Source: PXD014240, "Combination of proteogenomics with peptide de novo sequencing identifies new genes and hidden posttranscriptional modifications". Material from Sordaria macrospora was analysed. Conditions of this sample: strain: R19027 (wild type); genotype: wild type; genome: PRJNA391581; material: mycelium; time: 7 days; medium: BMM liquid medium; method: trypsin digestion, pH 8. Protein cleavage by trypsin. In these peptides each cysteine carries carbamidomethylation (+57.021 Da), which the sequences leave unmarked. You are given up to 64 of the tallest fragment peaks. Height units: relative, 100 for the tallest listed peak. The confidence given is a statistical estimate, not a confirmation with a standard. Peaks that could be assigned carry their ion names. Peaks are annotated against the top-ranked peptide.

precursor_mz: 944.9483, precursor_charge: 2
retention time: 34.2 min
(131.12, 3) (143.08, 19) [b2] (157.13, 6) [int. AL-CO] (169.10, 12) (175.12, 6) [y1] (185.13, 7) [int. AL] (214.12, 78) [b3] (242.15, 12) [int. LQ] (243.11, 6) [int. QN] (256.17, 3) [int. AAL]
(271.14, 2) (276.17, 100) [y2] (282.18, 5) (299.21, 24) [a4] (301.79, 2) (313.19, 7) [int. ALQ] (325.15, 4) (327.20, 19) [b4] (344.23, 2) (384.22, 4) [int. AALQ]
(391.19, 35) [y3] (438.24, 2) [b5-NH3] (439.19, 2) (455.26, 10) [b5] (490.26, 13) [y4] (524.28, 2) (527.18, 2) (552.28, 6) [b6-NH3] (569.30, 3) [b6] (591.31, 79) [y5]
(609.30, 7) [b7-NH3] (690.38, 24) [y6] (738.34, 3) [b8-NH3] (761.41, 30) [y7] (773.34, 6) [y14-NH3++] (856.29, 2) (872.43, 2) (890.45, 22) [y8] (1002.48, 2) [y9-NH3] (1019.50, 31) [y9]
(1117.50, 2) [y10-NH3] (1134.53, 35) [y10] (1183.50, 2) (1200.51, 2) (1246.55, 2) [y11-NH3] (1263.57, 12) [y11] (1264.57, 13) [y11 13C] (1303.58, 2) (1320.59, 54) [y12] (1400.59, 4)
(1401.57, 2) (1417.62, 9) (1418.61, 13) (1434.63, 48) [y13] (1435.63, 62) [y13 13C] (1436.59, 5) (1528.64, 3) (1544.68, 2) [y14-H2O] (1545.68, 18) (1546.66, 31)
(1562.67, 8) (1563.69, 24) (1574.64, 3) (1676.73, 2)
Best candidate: AAALQNGEDEEAVTVDTR
Match confidence: confident, 99%
Elemental formula: C76H125N23O33
Calculated mass: 1887.8810 Da
Mass error: +0.5 ppm
Explained intensity: 83%
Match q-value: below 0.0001
Source protein: Sacsin/Nov domain-containing protein (SMACR_02656, A0A8S9A0A3)
Residues: 8-25
Protein's organism: Sordaria macrospora
Order taken from the database: none